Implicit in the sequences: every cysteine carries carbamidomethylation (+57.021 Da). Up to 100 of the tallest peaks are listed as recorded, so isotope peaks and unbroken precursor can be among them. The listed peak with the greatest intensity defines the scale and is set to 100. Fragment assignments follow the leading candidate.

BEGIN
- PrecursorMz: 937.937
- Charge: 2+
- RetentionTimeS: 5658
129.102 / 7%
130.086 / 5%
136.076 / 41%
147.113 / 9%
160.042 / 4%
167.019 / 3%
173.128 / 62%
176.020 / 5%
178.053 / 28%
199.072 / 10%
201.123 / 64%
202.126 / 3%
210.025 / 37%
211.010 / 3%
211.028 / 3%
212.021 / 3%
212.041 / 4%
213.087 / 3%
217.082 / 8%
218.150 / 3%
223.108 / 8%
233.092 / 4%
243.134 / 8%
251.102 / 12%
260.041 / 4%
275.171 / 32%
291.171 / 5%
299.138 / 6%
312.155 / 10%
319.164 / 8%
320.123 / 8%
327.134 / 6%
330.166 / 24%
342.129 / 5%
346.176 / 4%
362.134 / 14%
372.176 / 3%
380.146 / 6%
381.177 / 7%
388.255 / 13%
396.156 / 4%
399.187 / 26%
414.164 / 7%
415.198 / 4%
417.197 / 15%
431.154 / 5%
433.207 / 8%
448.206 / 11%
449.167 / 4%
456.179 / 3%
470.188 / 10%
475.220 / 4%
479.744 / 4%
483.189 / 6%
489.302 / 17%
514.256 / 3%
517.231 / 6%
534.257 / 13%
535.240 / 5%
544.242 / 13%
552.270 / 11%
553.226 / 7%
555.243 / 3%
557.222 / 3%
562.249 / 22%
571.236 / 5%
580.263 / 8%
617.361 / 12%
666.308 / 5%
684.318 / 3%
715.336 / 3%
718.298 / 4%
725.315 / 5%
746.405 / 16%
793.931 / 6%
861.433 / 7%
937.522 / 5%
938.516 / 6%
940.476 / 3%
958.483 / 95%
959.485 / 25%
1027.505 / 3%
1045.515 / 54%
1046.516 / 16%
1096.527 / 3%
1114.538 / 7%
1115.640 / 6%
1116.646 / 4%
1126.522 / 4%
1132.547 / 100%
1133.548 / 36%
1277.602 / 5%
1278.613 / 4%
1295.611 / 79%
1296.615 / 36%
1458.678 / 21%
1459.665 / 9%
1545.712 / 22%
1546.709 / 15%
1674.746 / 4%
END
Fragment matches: y1-H2O (129.102), y1-NH3 (130.086), imm Y (136.076), y1 (147.113), a2 (173.128), int ES-H2O (199.072), b2 (201.123), b2 isotope (202.126), int PD (213.087), int ES (217.082), y2 (218.150), int SY-CO (223.108), int SY-H2O (233.092), int LE (243.134), int SY (251.102), y3 (275.171), int YY-CO (299.138), b3-H2O (312.155), int YY (327.134), b3 (330.166), int PDE (342.129), int ESY-H2O (362.134), int ESY (380.146), y4 (388.255), int SYY-H2O (396.156), b4-H2O (399.187), int SYY (414.164), b4 (417.197), int PDEQ (470.188), y9(2+) (479.744), y5 (489.302), y10-H2O(2+) (514.256), a5 (552.270), b5-H2O (562.249), int PDEQT (571.236), b5 (580.263), y6 (617.361), int PDEQTI (684.318), b6-H2O (725.315), y7 (746.405), y8 (861.433), y9-H2O (940.476), y9 (958.483), y9 isotope (959.485), y10-H2O (1027.505), y10 (1045.515), y10 isotope (1046.516), y11-H2O (1114.538), y11 (1132.547), y11 isotope (1133.548), y12-H2O (1277.602), y12-H2O isotope (1278.613), y12 (1295.611), y12 isotope (1296.615), y13 (1458.678), y14 (1545.712), y14 isotope (1546.709), y15 (1674.746)
Assignment: SLESYYSSPDEQTIGAK (99%)
Modified residues: none | Monoisotopic mass: 1873.8582 Da | Matched intensity: 79% | Bonds covered: 15 of 16 | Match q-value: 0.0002 | Neutral mass: 1873.859 Da

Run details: Protease for the digest: trypsin. Data were collected on Q Exactive.